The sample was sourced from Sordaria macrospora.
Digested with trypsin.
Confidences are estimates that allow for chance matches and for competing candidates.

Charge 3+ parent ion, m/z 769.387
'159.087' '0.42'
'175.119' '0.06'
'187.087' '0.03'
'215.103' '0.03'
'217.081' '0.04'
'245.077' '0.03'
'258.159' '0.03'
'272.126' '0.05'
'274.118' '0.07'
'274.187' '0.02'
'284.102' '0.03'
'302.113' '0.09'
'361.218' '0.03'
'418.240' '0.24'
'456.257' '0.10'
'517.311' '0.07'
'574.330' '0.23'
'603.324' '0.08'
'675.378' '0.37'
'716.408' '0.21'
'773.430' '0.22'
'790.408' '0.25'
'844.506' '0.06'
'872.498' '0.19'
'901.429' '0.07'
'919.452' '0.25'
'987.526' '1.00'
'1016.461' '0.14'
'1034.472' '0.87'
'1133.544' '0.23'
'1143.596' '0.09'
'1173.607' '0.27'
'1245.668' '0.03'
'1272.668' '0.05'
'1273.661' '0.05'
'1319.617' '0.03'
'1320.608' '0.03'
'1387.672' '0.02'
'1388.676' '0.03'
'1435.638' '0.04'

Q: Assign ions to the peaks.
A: y1 at 175.119, y2 at 274.187, y3 at 361.218, y4 at 418.240, y5 at 517.311, y6 at 574.330, y7 at 675.378, y8 at 790.408, y9 at 919.452, y10 at 1034.472, y11 at 1133.544, y12 at 1319.617, b4 at 456.257, b5 at 603.324, b6 at 716.408, b7 at 773.430, b8 at 872.498, b9 at 987.526, b10 at 1173.607, b11 at 1272.668, y9-H2O at 901.429, y10-H2O at 1016.461, a8 at 844.506, internal VD at 215.103, internal DT at 217.081, internal DE at 245.077, internal GVD at 272.126, internal DW-CO at 274.118, internal DW at 302.113, b11 13C at 1273.661

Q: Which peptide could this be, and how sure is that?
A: ARLDFIGVDWVDEDTGVGSVR
Estimated confidence: 99%
Other candidates: none close

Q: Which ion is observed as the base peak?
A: Assignment for m/z 987.526: b9, i.e. the first 9 residues (ARLDFIGVD), charge 1+.

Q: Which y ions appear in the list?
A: y1, y2, y3, y4, y5, y6, y7, y8, y9, y10, y11 and y12.

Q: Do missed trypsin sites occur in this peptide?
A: 1 missed: after R2.